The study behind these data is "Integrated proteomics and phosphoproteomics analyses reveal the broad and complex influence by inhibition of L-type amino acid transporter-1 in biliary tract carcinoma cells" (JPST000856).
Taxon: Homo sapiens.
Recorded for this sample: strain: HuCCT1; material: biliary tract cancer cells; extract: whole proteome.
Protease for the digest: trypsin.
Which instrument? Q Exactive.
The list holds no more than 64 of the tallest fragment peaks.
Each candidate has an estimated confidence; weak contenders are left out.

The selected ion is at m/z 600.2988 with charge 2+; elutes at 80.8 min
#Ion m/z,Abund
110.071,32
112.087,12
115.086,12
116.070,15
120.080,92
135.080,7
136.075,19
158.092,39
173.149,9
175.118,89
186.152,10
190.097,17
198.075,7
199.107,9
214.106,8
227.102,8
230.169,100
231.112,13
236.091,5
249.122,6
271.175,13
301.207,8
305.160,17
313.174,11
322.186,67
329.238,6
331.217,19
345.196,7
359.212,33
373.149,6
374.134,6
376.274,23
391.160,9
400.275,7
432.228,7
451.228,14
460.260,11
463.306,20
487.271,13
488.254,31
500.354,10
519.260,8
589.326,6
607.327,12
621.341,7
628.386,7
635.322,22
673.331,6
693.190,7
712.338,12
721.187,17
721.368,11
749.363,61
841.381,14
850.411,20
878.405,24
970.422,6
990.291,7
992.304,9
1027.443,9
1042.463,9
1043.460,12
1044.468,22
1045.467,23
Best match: [TMT6plex]-EQ[Deamidated]FNEFR [0.98]
PTMs: a TMT 6/10/11-plex tag on the N-terminus and deamidation on Q2
Elemental formula: C51[13C]4H79N12[15N]O17
Theoretical neutral mass: 1198.5821 Da
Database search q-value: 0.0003
Species: Homo sapiens
Measured neutral mass: 1198.583 Da
Order not shown by the fragments: none
Peak labels: 112.087: imm R-NH3, 120.080: imm F, 158.092: y1-NH3, 175.118: y1, 230.169: cleaved tag, 305.160: y2-NH3, 322.186: y2, 331.217: a1, 359.212: b1, 391.160: internal-Q[Deamidated]FN, 451.228: y3, 460.260: a2, 488.254: b2, 607.327: a3, 635.322: b3, 712.338: y5, 721.368: a4, 749.363: b4, 841.381: y6, 850.411: a5, 878.405: b5